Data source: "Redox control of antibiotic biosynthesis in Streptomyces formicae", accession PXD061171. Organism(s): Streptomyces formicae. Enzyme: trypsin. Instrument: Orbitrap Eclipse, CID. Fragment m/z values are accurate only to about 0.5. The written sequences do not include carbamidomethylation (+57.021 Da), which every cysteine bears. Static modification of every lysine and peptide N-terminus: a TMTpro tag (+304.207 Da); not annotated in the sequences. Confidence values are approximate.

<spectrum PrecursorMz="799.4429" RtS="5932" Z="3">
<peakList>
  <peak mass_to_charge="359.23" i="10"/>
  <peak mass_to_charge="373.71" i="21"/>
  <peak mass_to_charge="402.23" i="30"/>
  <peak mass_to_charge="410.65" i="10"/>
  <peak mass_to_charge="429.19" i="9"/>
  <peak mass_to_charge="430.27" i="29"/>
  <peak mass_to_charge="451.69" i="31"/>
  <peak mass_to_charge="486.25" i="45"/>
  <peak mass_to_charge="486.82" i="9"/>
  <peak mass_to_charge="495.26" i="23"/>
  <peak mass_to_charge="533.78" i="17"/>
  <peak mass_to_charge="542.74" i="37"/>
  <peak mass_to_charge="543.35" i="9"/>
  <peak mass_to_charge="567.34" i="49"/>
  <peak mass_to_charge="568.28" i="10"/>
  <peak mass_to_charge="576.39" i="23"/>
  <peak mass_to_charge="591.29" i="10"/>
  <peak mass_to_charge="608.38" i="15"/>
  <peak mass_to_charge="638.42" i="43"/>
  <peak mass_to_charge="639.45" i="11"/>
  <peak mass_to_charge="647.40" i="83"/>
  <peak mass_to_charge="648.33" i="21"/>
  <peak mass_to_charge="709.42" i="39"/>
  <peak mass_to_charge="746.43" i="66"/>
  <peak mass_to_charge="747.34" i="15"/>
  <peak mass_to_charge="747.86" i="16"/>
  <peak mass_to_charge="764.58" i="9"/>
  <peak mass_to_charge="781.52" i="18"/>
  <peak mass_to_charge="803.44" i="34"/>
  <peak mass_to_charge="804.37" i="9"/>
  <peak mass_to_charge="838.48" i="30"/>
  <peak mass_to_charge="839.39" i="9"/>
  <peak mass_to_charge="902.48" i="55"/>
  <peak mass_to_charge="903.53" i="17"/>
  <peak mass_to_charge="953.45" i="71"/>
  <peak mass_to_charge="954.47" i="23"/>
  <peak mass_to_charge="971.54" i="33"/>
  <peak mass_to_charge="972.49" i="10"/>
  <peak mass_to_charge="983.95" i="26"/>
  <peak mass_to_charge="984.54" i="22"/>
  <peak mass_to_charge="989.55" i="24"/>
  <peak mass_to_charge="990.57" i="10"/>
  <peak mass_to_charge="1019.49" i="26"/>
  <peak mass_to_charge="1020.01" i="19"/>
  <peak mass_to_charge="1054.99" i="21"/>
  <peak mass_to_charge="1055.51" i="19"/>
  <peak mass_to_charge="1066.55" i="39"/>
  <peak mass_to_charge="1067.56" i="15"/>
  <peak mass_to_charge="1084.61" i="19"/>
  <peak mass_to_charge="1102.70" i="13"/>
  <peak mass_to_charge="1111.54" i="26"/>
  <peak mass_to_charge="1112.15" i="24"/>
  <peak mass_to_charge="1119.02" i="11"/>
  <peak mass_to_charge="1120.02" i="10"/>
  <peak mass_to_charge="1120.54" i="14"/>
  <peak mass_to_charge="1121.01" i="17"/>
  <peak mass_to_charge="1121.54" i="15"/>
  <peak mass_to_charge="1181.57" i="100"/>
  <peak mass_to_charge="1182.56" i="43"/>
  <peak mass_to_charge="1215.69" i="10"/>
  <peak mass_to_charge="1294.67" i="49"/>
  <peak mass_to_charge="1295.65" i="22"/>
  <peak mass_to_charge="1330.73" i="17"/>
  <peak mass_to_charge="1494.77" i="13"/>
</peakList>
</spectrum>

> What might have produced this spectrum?
EAAAVGVSLLDLDEAAHAALR
Estimated confidence: 99%

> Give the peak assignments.
359.23 = y3; 430.27 = y4; 567.34 = y5; 638.42 = y6; 709.42 = y7; 838.48 = y8; 953.45 = y9; 1066.55 = y10; 533.78 = y10++; 1181.57 = y11; 591.29 = y11++; 1294.67 = y12; 1494.77 = y14; 747.86 = y14++; 576.39 = b3; 647.40 = b4; 746.43 = b5; 803.44 = b6; 402.23 = b6++; 902.48 = b7; 989.55 = b8; 1215.69 = b10; 608.38 = b10++; 1330.73 = b11; 983.95 = b17++; 1019.49 = b18++; 1054.99 = b19++; 1111.54 = b20++; 971.54 = b8-H2O; 1084.61 = b9-H2O; 1102.70 = b9 or b20-H2O++; 568.28 = y5 iso1; 639.45 = y6 iso1; 648.33 = b4 iso1; 747.34 = b5 iso1; 804.37 = b6 iso1; 839.39 = y8 iso1; 903.53 = b7 iso1; 954.47 = y9 iso1; 972.49 = b8-H2O iso1; 990.57 = b8 iso1; 1067.56 = y10 iso1; 1182.56 = y11 iso1; 1295.65 = y12 iso1